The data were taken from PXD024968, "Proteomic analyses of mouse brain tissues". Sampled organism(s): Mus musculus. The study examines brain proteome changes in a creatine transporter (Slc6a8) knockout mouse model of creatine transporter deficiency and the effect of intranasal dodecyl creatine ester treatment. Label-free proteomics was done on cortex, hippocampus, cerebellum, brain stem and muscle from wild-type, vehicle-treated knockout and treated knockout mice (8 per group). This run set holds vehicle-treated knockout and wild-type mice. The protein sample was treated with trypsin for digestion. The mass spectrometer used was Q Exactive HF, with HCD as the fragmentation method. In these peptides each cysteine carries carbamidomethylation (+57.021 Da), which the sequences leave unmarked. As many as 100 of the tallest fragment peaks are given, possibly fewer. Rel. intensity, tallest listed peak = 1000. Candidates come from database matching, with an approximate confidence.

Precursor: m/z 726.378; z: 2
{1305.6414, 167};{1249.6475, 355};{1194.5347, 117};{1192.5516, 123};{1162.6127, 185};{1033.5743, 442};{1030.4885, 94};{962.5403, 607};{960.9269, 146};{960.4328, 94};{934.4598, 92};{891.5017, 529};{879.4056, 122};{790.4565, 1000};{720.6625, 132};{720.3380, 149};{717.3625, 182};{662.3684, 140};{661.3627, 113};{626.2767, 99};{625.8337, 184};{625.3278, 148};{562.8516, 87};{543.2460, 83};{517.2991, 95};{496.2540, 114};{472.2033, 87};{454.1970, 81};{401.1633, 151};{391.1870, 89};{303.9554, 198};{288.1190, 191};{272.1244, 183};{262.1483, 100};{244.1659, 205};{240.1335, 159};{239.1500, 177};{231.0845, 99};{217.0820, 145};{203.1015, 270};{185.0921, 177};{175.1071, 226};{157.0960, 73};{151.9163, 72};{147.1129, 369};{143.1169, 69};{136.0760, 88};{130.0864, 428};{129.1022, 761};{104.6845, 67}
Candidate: TTSEAATPNRYLK, probability 99%
PTMs: none
Formula: C62H102N18O22
Theoretical neutral mass: 1450.7416 Da
Backbone bonds with an ion: 8 of 12
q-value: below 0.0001
Protein: Myomesin 2 (Myom2, Q14BI5)
Organism: Mus musculus
Precursor neutral mass: 1450.741 Da
Peaks accounted for: y1 147.1129, y6 790.4565, y7 891.5017, y8 962.5403, y9 1033.5743, y9++ 517.2991, y10 1162.6127, y11 1249.6475, y11++ 625.3278, b2 203.1015, b11 1192.5516, b12 1305.6414, y1-H2O 129.1022, y1-NH3 130.0864, b2-H2O 185.0921, b3-H2O 272.1244, b4-H2O 401.1633, b5-H2O 472.2033, b6-H2O 543.2460, a2 175.1071, parent-H2O++ 717.3625, internal SE 217.0820, internal SEA 288.1190, Imm-Y 136.0760, y11++ isotope 625.8337